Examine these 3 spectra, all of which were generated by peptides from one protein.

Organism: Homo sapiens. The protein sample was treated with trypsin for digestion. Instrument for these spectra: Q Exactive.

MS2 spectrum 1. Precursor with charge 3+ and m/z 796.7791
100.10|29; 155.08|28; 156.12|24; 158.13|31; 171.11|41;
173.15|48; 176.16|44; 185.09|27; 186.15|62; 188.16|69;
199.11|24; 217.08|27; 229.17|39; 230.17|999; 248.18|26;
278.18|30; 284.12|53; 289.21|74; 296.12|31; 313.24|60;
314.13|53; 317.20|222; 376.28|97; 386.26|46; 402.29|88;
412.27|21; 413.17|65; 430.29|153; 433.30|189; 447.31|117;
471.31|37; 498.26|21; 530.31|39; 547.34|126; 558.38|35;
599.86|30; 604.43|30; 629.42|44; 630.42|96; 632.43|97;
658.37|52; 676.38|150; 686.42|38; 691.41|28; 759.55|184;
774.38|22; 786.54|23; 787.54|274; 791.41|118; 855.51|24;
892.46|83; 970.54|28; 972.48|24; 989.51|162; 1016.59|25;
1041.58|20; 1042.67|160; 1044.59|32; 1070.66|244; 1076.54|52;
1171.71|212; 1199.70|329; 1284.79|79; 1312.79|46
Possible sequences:
* (+229.16)-SLK(+229.16)PGEELSPTDENGK(+229.16), 99%
Marked peaks:
100.10|29 "unknown"; 155.08|28 "internal-PG"; 156.12|24 "unknown"; 158.13|31 "unknown"; 171.11|41 "internal-PT-CO";
173.15|48 "unknown"; 176.16|44 "unknown"; 185.09|27 "internal-SP"; 186.15|62 "unknown"; 188.16|69 "unknown";
199.11|24 "internal-PT"; 217.08|27 "internal-TD"; 229.17|39 "unknown"; 230.17|999 "cleaved tag"; 248.18|26 "unknown";
278.18|30 "unknown"; 284.12|53 "internal-PGE"; 289.21|74 "a1"; 296.12|31 "internal-PTD-H2O"; 313.24|60 "unknown";
314.13|53 "internal-PTD"; 317.20|222 "b1"; 376.28|97 "y1"; 386.26|46 "unknown"; 402.29|88 "a2";
412.27|21 "b2-H2O"; 413.17|65 "internal-PGEE"; 430.29|153 "b2"; 433.30|189 "y2"; 447.31|117 "unknown";
471.31|37 "b5++"; 498.26|21 "unknown"; 530.31|39 "y3-NH3"; 547.34|126 "y3"; 558.38|35 "unknown";
599.86|30 "unknown"; 604.43|30 "unknown"; 629.42|44 "unknown"; 630.42|96 "unknown"; 632.43|97 "unknown";
658.37|52 "y4-H2O"; 676.38|150 "y4"; 686.42|38 "unknown"; 691.41|28 "b9-H2O++"; 759.55|184 "a3";
774.38|22 "y5-NH3"; 786.54|23 "unknown"; 787.54|274 "b3"; 791.41|118 "y5"; 855.51|24 "unknown";
892.46|83 "y6"; 970.54|28 "unknown"; 972.48|24 "y7-NH3"; 989.51|162 "y7"; 1016.59|25 "unknown";
1041.58|20 "unknown"; 1042.67|160 "a6"; 1044.59|32 "unknown"; 1070.66|244 "b6"; 1076.54|52 "y8";
1171.71|212 "a7"; 1199.70|329 "b7"; 1284.79|79 "a8"; 1312.79|46 "b8"

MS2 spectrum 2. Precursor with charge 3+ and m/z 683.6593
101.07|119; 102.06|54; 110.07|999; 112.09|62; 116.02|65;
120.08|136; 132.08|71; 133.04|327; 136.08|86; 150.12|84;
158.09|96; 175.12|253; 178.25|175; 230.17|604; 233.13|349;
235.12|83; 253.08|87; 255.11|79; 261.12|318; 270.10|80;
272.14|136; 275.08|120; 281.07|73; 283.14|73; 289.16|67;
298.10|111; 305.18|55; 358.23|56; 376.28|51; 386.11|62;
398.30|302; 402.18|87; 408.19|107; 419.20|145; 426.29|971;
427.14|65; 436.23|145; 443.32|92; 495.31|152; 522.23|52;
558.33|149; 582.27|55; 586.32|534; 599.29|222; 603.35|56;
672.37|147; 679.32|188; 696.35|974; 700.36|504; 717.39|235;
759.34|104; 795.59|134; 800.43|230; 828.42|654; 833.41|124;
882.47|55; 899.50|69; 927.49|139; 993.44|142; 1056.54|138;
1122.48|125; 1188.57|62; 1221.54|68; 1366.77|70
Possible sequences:
* (+229.16)-PVC(+57.02)NQVEC(+57.02)HPYFNR, 99%
Marked peaks:
101.07|119 "Q immonium"; 102.06|54 "E immonium"; 110.07|999 "H immonium"; 112.09|62 "R-NH3 immonium"; 116.02|65 "unknown";
120.08|136 "F immonium"; 132.08|71 "unknown"; 133.04|327 "C(cam) immonium"; 136.08|86 "Y immonium"; 150.12|84 "unknown";
158.09|96 "y1-NH3"; 175.12|253 "y1"; 178.25|175 "unknown"; 230.17|604 "cleaved tag"; 233.13|349 "internal-PY-CO";
235.12|83 "internal-HP"; 253.08|87 "unknown"; 255.11|79 "unknown"; 261.12|318 "internal-PY"; 270.10|80 "internal-C(+57.02)H-CO";
272.14|136 "y2-NH3"; 275.08|120 "internal-C(+57.02)N"; 281.07|73 "unknown"; 283.14|73 "unknown"; 289.16|67 "y2";
298.10|111 "internal-C(+57.02)H"; 305.18|55 "unknown"; 358.23|56 "unknown"; 376.28|51 "unknown"; 386.11|62 "unknown";
398.30|302 "a2"; 402.18|87 "unknown"; 408.19|107 "internal-PYF"; 419.20|145 "y3-NH3"; 426.29|971 "b2";
427.14|65 "internal-EC(+57.02)H"; 436.23|145 "y3"; 443.32|92 "unknown"; 495.31|152 "unknown"; 522.23|52 "internal-PYFN";
558.33|149 "a3"; 582.27|55 "y4-NH3"; 586.32|534 "b3"; 599.29|222 "y4"; 603.35|56 "unknown";
672.37|147 "a4"; 679.32|188 "y5-NH3"; 696.35|974 "y5"; 700.36|504 "b4"; 717.39|235 "unknown";
759.34|104 "unknown"; 795.59|134 "unknown"; 800.43|230 "a5"; 828.42|654 "b5"; 833.41|124 "y6";
882.47|55 "unknown"; 899.50|69 "a6"; 927.49|139 "b6"; 993.44|142 "y7"; 1056.54|138 "b7";
1122.48|125 "y8"; 1188.57|62 "unknown"; 1221.54|68 "y9"; 1366.77|70 "unknown"

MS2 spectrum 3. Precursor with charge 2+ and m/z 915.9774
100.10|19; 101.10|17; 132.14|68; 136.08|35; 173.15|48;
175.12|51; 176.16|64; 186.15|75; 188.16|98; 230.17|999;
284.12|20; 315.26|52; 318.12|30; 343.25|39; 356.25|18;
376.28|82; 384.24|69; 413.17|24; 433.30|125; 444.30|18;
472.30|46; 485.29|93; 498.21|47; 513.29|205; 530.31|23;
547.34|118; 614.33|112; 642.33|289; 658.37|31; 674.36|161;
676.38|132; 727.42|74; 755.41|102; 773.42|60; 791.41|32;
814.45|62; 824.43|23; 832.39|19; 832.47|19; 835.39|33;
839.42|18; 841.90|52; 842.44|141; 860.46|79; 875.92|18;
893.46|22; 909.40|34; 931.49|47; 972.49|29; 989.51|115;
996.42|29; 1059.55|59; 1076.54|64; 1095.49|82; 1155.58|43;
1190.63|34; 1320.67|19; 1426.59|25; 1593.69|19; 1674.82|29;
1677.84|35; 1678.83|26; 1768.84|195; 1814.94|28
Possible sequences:
* (+229.16)-PGEELSPTDENGK(+229.16), 99%
Marked peaks:
100.10|19 "unknown"; 101.10|17 "unknown"; 132.14|68 "unknown"; 136.08|35 "unknown"; 173.15|48 "unknown";
175.12|51 "unknown"; 176.16|64 "unknown"; 186.15|75 "unknown"; 188.16|98 "unknown"; 230.17|999 "cleaved tag";
284.12|20 "unknown"; 315.26|52 "unknown"; 318.12|30 "unknown"; 343.25|39 "unknown"; 356.25|18 "a2";
376.28|82 "y1"; 384.24|69 "b2"; 413.17|24 "unknown"; 433.30|125 "y2"; 444.30|18 "unknown";
472.30|46 "unknown"; 485.29|93 "a3"; 498.21|47 "unknown"; 513.29|205 "b3"; 530.31|23 "y3-NH3";
547.34|118 "y3"; 614.33|112 "a4"; 642.33|289 "b4"; 658.37|31 "y4-H2O"; 674.36|161 "unknown";
676.38|132 "y4"; 727.42|74 "a5"; 755.41|102 "b5"; 773.42|60 "unknown"; 791.41|32 "y5";
814.45|62 "a6"; 824.43|23 "b6-H2O"; 832.39|19 "unknown"; 832.47|19 "unknown"; 835.39|33 "unknown";
839.42|18 "unknown"; 841.90|52 "unknown"; 842.44|141 "b6"; 860.46|79 "unknown"; 875.92|18 "unknown";
893.46|22 "unknown"; 909.40|34 "unknown"; 931.49|47 "unknown"; 972.49|29 "y7-NH3"; 989.51|115 "y7";
996.42|29 "unknown"; 1059.55|59 "unknown"; 1076.54|64 "y8"; 1095.49|82 "unknown"; 1155.58|43 "b9";
1190.63|34 "unknown"; 1320.67|19 "unknown"; 1426.59|25 "unknown"; 1593.69|19 "unknown"; 1674.82|29 "unknown";
1677.84|35 "unknown"; 1678.83|26 "unknown"; 1768.84|195 "unknown"; 1814.94|28 "unknown"

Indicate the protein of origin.
Aldo-keto reductase family 1 member C3 (AKR1C3, P42330).

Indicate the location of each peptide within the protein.
SLKPGEELSPTDENGK (121-136), PGEELSPTDENGK (124-136), PVCNQVECHPYFNR (186-199).

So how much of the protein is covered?
30 out of 323 residues (9%).